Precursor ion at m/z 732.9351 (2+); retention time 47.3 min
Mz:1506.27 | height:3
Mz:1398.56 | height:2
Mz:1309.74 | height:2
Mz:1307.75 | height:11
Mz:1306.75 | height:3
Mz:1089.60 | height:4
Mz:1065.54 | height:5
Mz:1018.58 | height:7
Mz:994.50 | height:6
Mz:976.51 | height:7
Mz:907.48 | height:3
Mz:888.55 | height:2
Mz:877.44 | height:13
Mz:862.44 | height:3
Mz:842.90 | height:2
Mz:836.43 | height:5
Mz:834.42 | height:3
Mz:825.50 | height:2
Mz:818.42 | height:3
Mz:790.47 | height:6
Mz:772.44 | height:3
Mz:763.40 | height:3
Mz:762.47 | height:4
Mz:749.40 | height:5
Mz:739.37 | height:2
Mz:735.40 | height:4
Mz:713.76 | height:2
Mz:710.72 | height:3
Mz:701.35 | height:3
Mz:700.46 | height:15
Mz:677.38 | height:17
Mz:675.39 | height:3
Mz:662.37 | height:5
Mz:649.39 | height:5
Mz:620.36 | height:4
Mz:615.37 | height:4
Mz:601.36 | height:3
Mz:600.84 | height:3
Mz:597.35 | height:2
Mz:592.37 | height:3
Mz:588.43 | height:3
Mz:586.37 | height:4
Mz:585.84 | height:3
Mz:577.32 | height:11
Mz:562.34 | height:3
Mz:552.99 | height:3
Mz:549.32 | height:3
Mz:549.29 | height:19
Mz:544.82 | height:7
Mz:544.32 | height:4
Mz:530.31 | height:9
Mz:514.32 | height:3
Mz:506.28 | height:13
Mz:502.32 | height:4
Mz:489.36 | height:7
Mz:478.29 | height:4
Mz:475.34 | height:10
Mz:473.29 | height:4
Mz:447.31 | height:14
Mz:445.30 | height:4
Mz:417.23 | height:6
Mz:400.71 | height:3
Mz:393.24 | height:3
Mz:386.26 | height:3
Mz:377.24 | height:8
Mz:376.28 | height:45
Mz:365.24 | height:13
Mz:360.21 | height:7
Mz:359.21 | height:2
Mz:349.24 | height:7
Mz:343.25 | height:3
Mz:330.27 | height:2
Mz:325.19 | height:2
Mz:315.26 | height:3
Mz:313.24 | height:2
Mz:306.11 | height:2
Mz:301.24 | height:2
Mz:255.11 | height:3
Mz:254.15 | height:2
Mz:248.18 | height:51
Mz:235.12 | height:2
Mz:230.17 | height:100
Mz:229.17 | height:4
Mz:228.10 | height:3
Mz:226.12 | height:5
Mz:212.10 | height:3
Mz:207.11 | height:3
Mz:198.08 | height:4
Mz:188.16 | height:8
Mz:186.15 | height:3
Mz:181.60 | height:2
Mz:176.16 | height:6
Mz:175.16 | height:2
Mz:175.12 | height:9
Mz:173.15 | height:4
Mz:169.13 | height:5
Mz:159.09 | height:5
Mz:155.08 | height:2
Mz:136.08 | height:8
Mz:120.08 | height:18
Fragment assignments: y1 +K[+229.1629] at 376.28, y2 +I at 489.36, y3 +V at 588.43, y5 +WN at 888.55, y7²⁺ +EA at 544.82, b1 +[+229.1629]-F at 377.24, b2 +E at 506.28, b3 +A at 577.32, b4 +W at 763.40, b5 +N at 877.44, b6 +V at 976.51, b7 +I at 1089.60, a1 at 349.24, a2 at 478.29, a3 at 549.32, a4 at 735.40, imm(F) at 120.08, imm(W) at 159.09, tag ion at 230.17
Proposed sequence: [+229.1629]-FEAWNVIK[+229.1629]
Confidence: very high
Modified residues: a TMT 6/10/11-plex tag on the N-terminus and a TMT 6/10/11-plex tag on K8; Molecular formula: C65[13C]8H111N13[15N]2O16; Monoisotopic mass: 1463.8542 Da; Precursor error: +1.0 ppm; Matched intensity: 38%; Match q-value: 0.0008; Species: Rattus norvegicus

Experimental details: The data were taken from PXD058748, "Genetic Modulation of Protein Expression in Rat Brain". The sample originates from Rattus norvegicus. Sample conditions: material: whole brain. The protein sample was treated with trypsin for digestion. Instrument: Orbitrap Fusion, HCD.